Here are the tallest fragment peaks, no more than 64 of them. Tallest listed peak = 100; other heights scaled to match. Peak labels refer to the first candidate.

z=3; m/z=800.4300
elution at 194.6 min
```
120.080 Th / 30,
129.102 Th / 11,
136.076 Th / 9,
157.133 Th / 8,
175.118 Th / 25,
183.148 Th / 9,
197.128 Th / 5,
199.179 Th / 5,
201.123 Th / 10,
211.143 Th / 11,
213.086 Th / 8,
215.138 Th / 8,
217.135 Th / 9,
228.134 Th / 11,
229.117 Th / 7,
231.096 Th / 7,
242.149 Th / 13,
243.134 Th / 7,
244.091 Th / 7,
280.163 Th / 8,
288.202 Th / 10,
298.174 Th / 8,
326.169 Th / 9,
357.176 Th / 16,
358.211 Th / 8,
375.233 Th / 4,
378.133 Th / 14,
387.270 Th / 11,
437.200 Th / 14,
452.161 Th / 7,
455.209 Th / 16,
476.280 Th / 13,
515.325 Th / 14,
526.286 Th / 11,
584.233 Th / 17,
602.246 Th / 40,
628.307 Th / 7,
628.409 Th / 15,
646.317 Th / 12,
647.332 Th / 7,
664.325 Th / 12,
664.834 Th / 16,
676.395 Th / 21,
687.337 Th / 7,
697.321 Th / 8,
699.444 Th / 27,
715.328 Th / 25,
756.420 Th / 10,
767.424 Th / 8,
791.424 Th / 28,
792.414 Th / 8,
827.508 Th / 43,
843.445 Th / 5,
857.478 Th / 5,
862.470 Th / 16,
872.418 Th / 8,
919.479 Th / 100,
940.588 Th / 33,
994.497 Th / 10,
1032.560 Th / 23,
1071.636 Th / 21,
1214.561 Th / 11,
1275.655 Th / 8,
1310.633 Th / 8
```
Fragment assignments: 120.080 immonium F | 175.118 y1 | 183.148 a2 | 211.143 b2 | 288.202 y2 | 358.211 b3 | 387.270 y3 | 455.209 internal-PELD | 515.325 y4 | 628.307 b6-H2O | 628.409 y5 | 646.317 b6 | 699.444 y6 | 827.508 y7 | 872.418 b8 | 940.588 y8 | 1071.636 y9 | 1214.561 b11 | 1310.633 b12-NH3
Best match: PLFSSNPELDNLMIQAIQVLR via the M+1 peak - fairly confident
Modified residues: none | Share of listed intensity explained: 35% | Bonds covered: 14 of 20

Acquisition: Material from Homo sapiens was analysed. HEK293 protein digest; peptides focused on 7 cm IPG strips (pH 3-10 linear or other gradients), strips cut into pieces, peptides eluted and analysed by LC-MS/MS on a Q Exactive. Sample conditions: run type: fraction series; strain: HEK293; material: cells; dose: 1 mg peptide; fraction: 02. Digestion was done with trypsin. The fragments were produced by HCD.